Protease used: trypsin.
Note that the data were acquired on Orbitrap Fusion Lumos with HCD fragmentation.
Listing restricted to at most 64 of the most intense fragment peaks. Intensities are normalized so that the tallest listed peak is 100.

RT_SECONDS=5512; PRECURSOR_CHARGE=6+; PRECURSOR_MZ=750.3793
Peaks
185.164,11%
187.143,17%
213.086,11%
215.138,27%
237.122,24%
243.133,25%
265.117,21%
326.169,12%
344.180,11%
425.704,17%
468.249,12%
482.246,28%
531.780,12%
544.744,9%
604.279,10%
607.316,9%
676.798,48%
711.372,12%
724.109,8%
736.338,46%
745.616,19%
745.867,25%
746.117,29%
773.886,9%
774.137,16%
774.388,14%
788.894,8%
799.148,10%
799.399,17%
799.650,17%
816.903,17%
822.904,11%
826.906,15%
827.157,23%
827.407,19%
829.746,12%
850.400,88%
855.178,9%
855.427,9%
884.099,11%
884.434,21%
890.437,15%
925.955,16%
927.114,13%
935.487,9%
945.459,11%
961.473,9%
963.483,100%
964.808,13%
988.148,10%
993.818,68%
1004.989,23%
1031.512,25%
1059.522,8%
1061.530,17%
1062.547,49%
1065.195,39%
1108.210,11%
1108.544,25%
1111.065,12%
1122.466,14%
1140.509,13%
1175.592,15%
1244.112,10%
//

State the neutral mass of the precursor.
The expression (m/z − 1.00728) × 6 evaluates to 4496.232 Da.

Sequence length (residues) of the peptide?
The peptide has 40 residues.

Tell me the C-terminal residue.
The residue is lysine (K).

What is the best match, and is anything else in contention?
{"ATHPTVENLVLETISLEYHEVLSAAFGHQVEENKHNALEK": 0.99}

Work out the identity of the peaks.
* 187.143 = internal TI-CO
* 215.138 = internal TI
* 243.133 = internal LE
* 326.169 = internal LET-H2O
* 344.180 = internal LET
* 425.704 = b8++
* 468.249 = y8-H2O++
* 482.246 = b9++
* 531.780 = b10++
* 607.316 = b6
* 711.372 = y6
* 816.903 = y14++
* 829.746 = y22+++
* 850.400 = b8
* 884.099 = y23+++
* 884.434 = y23+++ isotope
* 890.437 = y15++
* 925.955 = y16++
* 927.114 = y24+++
* 935.487 = a9
* 961.473 = y17++
* 963.483 = b9
* 964.808 = y25+++
* 993.818 = y26+++
* 1004.989 = y18++
* 1031.512 = y27+++
* 1061.530 = y19++
* 1062.547 = b10
* 1065.195 = y28+++
* 1108.210 = y29+++
* 1108.544 = y29+++ isotope
* 1111.065 = y20++
* 1175.592 = y21++
* 1244.112 = y22++

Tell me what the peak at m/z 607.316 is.
Peak m/z 607.316 -> b6: the first 6 residues (ATHPTV), charge 1+.